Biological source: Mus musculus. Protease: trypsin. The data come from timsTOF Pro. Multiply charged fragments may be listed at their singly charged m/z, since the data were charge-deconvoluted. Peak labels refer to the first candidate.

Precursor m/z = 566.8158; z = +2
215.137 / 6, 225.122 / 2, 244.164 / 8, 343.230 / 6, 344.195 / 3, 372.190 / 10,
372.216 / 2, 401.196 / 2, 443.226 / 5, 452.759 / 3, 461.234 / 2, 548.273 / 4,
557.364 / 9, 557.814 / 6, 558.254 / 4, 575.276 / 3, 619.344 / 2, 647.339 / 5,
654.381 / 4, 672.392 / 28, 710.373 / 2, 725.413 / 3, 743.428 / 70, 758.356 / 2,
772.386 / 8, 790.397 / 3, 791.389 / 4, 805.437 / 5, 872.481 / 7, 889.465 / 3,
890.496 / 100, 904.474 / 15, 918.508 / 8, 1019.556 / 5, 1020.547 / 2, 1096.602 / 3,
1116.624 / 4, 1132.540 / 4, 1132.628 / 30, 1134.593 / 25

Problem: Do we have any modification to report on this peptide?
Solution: Yes, it is modified: hydroxyisobutyrylation on K6.

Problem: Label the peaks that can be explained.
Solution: y2 +PK = 244.16 | y3 +V = 343.23 | y4 +K[hydroxyisobutyryl] = 557.36 | y5 +D = 672.39 | y6 +A = 743.43 | y6²⁺ = 372.22 | y7 +F = 890.50 | b4 = 461.23 | b6 +DK[hydroxyisobutyryl] = 790.40 | b7 +V = 889.47 | y5-H2O = 654.38 | y6-H2O = 725.41 | y7-H2O = 872.48 | b2-H2O = 225.12 | b3-H2O = 372.19 | b4-H2O = 443.23 | b5-H2O = 558.25 | b6-H2O = 772.39 | a2 = 215.14 | p-H2O²⁺ = 557.81 | p = 1132.63 | int(FADK[hydroxyisobutyryl]) = 548.27

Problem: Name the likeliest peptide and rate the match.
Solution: ELFADK[hydroxyisobutyryl]VPK 90%

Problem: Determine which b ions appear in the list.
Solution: b4, b6 and b7.

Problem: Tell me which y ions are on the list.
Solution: y2, y3, y4, y5, y6 and y7.

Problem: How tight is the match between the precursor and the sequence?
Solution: m/z calculated: 566.8161. Resulting error: -0.5 ppm.

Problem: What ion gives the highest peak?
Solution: That peak, m/z 890.496, is y7: the last 7 residues (FADKVPK), charge 1+.